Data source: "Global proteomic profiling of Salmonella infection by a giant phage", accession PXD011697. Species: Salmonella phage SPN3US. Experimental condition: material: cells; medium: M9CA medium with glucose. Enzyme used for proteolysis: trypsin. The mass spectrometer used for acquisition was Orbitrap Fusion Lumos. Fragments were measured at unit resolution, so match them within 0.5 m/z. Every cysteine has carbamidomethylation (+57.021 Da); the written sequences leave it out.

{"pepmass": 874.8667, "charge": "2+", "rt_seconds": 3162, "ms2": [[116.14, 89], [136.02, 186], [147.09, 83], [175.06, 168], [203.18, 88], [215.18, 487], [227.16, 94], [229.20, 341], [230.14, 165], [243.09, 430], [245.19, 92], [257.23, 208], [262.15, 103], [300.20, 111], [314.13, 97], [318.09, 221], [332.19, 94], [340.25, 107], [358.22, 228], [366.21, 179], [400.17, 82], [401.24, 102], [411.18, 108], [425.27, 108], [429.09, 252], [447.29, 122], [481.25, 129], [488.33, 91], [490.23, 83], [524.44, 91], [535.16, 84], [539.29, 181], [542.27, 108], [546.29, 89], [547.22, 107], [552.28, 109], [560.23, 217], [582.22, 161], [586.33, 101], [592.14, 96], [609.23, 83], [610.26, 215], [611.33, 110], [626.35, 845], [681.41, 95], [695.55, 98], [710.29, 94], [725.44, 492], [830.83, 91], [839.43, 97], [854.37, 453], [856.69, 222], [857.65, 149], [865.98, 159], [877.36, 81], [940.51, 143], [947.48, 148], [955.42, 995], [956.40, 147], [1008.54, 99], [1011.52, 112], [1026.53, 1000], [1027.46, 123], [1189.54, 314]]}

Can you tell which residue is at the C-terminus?
Arginine [R].

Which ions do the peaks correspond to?
y9: 1026.53
y8: 955.42
y5: 626.35
y6: 725.44
a2: 215.18
y7: 854.37
b2: 243.09
y10: 1189.54
b3: 358.22
b5: 560.23
Imm-Y: 136.02
y4: 539.29
y1: 175.06
p-H2O²⁺: 865.98
y8 isotope: 956.40
y9 isotope: 1027.46
b5-H2O: 542.27
y3: 425.27
b3-H2O: 340.25
y2: 262.15
y2-NH3: 245.19
y5-NH3: 609.23
b8-H2O: 877.36

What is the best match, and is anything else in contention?
1. IEDSDYATEVSNM[Dioxidation]SR [90%]

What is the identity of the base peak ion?
Ion y9 is the peak at m/z 1026.53: the last 9 residues (ATEVSNMSR), charge 1+.